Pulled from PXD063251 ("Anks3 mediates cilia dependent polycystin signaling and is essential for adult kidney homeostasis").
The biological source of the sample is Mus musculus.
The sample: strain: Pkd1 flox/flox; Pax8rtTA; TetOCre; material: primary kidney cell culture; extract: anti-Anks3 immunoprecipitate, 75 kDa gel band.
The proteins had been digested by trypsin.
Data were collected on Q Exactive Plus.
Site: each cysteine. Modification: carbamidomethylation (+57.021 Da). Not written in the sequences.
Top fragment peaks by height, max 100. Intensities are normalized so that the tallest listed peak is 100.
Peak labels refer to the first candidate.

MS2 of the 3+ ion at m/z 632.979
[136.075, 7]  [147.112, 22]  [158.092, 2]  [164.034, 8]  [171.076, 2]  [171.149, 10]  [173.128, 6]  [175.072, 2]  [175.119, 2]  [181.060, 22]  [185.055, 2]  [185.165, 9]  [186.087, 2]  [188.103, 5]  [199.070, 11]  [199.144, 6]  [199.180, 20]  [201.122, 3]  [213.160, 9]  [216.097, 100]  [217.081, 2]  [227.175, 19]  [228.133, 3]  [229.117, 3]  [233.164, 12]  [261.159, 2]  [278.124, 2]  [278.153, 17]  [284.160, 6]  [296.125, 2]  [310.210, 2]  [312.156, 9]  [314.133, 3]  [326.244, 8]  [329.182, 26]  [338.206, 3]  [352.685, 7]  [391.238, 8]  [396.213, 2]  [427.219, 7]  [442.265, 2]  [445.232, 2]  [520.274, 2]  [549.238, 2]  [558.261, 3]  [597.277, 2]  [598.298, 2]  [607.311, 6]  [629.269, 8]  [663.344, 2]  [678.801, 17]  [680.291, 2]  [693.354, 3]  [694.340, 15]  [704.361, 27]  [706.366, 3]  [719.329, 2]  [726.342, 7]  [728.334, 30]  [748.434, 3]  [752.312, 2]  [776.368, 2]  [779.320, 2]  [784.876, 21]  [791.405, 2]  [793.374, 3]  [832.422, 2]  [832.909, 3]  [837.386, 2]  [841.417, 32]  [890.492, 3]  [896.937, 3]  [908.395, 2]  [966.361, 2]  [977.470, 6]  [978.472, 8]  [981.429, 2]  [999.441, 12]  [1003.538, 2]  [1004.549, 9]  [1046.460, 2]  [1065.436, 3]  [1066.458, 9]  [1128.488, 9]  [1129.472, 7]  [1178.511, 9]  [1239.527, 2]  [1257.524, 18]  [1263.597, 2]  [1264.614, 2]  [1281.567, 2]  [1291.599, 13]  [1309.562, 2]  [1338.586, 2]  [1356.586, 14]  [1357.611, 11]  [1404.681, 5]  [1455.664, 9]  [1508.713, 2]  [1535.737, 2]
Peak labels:
147.112: y(1)
278.153: y(2)
391.238: y(3)
520.274: y(4)
607.311: y(5)
704.361: y(6)
352.685: y(6)++
999.441: y(9)
1128.488: y(10)
1257.524: y(11)
629.269: y(11)++
1356.586: y(12)
678.801: y(12)++
1455.664: y(13)
728.334: y(13)++
784.876: y(14)++
841.417: y(15)++
216.097: b(2)
329.182: b(3)
442.265: b(4)
981.429: y(9)-H2O
1338.586: y(12)-H2O
719.329: y(13)-H2O++
776.368: y(14)-NH3++
832.909: y(15)-NH3++
896.937: y(16)-NH3++
199.070: b(2)-NH3
312.156: b(3)-NH3
188.103: a(2)
171.149: int. VV-CO
185.165: int. IV-CO
199.144: int. VV
199.180: int. LI-CO
201.122: int. VE-CO
213.160: int. IV
217.081: int. SE
227.175: int. LI
229.117: int. VE
296.125: int. PSE-H2O
314.133: int. PSE
326.244: int. LIV
427.219: int. PSEL
558.261: int. PSELM
Best candidate: SQLIVVEEGSEPSELMK plus a sodium ion in place of a proton (+21.982 Da), site not determined [90%]
Protein: Scinderin (Scin, Q60604); Taxon: Mus musculus; Measured neutral mass: 1895.915 Da